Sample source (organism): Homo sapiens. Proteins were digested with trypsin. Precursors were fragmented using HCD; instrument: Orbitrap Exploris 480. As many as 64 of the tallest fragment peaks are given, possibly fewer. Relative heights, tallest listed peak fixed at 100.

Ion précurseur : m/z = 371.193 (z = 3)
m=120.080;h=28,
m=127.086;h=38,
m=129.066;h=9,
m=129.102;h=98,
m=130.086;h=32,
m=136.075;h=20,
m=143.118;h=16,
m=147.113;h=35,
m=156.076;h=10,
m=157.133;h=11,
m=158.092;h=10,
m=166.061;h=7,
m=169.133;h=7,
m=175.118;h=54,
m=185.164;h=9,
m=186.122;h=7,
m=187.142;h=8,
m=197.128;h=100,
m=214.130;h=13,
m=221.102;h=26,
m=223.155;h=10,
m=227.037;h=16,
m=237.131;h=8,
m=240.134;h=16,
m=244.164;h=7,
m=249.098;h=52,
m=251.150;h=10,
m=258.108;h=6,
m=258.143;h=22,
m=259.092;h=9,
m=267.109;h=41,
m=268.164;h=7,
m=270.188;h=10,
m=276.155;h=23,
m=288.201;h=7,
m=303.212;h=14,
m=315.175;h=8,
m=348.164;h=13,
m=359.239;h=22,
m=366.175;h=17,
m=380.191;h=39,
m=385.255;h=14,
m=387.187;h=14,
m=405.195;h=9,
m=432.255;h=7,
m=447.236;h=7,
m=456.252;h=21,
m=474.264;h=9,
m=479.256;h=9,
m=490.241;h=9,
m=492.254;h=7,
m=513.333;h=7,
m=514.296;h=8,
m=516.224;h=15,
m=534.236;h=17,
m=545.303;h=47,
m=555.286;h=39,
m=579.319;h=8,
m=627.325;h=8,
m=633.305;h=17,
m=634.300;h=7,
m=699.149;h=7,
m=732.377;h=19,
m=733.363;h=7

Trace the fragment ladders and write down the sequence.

The neutral mass calculated from the precursor m/z 371.193 and charge 3+ is 1110.557 Da.

Take water plus a proton (19.018) as the start and read the y series from the C-terminus:
y1 147.113: +128.095 = K
y2 276.155: +129.042 = E
y3 405.195: +129.040 = E
y4 534.236: +129.041 = E
y5 633.305: +99.069 = V
y6 732.377: +99.072 = V
Delta mass, final y ion to intact peptide (MH+): 379.19 = a gap, not read here

b fragments, read from the N-terminus, starting with one proton (1.007):
b ion 380.191: +379.184 = a gap, not read here
b ion 479.256: +99.065 = V

Combined: <gap 379.184>VVEEEK. These steps give only the mass of each gap.

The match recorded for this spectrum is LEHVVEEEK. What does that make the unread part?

379.184 Da is LEH, whose residues add up to 379.186.
Its calculated mass is 1110.556 Da, and the precursor gives 1110.557.

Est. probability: 99%
Peak labels: 147.11 -> y1, 276.16 -> y2, 405.20 -> y3, 534.24 -> y4, 633.31 -> y5, 732.38 -> y6, 380.19 -> b3, 479.26 -> b4, 240.13 -> b4^2, 129.10 -> y1-H2O, 130.09 -> y1-NH3, 258.14 -> y2-H2O, 387.19 -> y3-H2O, 516.22 -> y4-H2O, 348.16 -> int. EHV-H2O, 366.18 -> int. EHV